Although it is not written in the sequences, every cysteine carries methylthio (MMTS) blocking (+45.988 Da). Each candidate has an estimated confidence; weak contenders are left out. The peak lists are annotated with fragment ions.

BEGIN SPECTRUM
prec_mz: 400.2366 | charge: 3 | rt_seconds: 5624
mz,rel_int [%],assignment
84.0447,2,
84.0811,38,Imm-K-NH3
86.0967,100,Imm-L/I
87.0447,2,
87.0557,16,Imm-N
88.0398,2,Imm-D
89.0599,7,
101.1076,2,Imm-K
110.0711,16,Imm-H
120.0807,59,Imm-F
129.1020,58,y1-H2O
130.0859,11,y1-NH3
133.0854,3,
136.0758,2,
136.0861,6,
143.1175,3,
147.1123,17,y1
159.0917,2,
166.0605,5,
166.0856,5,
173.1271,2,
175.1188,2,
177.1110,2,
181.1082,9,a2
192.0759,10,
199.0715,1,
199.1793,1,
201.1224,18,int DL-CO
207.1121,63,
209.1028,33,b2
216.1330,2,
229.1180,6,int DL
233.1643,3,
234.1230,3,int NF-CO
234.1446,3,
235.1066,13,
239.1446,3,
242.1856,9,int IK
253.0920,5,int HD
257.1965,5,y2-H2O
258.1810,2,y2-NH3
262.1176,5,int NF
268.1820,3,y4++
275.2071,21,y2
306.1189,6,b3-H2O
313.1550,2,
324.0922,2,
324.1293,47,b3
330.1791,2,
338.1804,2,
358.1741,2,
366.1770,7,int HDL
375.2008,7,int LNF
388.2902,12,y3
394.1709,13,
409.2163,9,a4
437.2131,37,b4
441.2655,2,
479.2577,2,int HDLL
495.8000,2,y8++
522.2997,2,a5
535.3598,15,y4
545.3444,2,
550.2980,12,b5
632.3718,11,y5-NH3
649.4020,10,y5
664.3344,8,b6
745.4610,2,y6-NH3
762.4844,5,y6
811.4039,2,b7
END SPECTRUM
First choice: AHDLLNFIKK
Chance of being right: 99%
Chemical formula: C56H91N15O14
Monoisotopic mass: 1197.6870 Da
Precursor mass error: +0.8 ppm
Explained intensity: 79%
Backbone bonds with an ion: 8 of 9
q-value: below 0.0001
Organism: Saccharomyces cerevisiae
Precursor neutral mass: 1197.688 Da
Order taken from the database: A1-H2

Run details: The sample was sourced from Saccharomyces cerevisiae. The digestion used trypsin. Recorded on Q Exactive.